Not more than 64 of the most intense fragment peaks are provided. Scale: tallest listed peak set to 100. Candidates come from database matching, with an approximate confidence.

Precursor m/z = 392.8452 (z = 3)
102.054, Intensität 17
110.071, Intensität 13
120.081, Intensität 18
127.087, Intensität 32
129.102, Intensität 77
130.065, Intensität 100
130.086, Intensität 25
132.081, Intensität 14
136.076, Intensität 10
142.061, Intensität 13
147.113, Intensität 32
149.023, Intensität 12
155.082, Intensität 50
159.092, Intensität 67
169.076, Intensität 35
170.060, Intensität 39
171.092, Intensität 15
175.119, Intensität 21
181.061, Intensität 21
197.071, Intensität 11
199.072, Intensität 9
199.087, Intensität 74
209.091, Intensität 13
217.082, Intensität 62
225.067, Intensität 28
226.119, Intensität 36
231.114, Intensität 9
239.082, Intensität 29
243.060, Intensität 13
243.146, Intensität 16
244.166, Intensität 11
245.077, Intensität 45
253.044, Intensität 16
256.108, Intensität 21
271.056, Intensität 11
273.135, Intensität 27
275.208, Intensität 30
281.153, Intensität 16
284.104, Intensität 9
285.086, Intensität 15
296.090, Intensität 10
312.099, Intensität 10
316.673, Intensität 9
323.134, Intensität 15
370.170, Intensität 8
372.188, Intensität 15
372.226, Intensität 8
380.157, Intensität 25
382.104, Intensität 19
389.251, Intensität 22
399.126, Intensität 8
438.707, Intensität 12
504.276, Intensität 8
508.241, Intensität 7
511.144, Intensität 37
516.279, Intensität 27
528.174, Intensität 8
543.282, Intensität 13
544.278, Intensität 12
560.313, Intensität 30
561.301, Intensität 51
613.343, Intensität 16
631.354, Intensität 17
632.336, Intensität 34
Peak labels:
- immonium E, 102.054
- y1-H2O+, 129.102
- y1-NH3+, 130.086
- y1+, 147.113
- immonium W, 159.092
- a2+, 273.135
- y2+, 275.208
- y5++, 281.153
- b2-NH3+, 284.104
- y6++, 316.673
- y7-H2O++, 372.188
- y3-NH3+, 372.226
- y3+, 389.251
- b3-NH3+, 399.126
- y8++, 438.707
- y4+, 504.276
- b4-NH3+, 528.174
- y5-NH3+, 544.278
- y5+, 561.301
- y6+, 632.336
Proposed sequence: NWDEAGN(+0.98)NKK [fairly confident, 90%]; or NWDEAGNN(+0.98)KK [doubtful, 5%]
Positional isomers that this scan does not fully resolve.
Elemental formula: C49H73N15O19
Calculated monoisotopic mass: 1175.5207 Da
Cleavages seen: 7 of 9
Order not fixed by the main ion series: N1-W2, D3-E4

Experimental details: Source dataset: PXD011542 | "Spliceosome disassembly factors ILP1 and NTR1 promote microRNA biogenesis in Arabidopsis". Sampled organism(s): Arabidopsis thaliana. Study of how the intron lariat spliceosome disassembly factors ILP1 and NTR1 promote microRNA biogenesis in Arabidopsis. Immunoprecipitation with GFP-Trap from flowers of plants expressing ILP1-GFP or free GFP (35S-GFP control), followed by LC-MS/MS, identifies ILP1-interacting proteins such as NTR1. Recorded for this sample: material: flowers; genotype: ILP1-GFP transgenic; treatment: pull-down with ILP1-GFP bait; extract: GFP-Trap immunoprecipitate. Digested with trypsin. Instrument used: LTQ Orbitrap Elite. Fragmentation used: HCD.